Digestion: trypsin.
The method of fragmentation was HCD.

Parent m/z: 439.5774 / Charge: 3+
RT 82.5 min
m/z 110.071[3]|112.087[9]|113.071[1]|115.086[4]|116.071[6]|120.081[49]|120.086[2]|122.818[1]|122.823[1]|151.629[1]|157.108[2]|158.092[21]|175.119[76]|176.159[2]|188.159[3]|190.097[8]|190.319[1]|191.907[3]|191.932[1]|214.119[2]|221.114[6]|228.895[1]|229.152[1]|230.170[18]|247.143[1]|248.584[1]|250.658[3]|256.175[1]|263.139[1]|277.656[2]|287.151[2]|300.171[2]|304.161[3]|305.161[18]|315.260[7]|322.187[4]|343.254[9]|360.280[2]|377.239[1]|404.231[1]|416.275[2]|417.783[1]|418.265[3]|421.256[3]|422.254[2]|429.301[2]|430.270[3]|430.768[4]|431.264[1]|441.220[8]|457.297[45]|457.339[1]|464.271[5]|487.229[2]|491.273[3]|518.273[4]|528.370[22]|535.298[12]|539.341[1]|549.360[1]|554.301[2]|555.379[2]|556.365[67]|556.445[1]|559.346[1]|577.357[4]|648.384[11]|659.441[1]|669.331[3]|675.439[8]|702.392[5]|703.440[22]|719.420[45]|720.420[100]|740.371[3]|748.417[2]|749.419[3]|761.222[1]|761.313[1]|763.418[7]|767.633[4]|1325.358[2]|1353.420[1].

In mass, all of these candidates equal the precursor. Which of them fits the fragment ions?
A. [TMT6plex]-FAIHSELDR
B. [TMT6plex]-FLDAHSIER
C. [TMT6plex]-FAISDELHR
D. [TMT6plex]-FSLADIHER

D; [TMT6plex]-FSLADIHER.

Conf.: high, 99%
Matched peaks: y1 = 175.119; y2 = 304.161; y3 = 441.220; y3(2+) = 221.114; y4 = 554.301; y4(2+) = 277.656; y5 = 669.331; y6 = 740.371; b1 = 377.239; b2 = 464.271; b3 = 577.357; b5 = 763.418; y1-H2O = 157.108; y1-NH3 = 158.092; b3-H2O = 559.346; a3 = 549.360; imm. H = 110.071; imm. R-NH3 = 112.087; imm. F = 120.081; cleaved tag = 230.170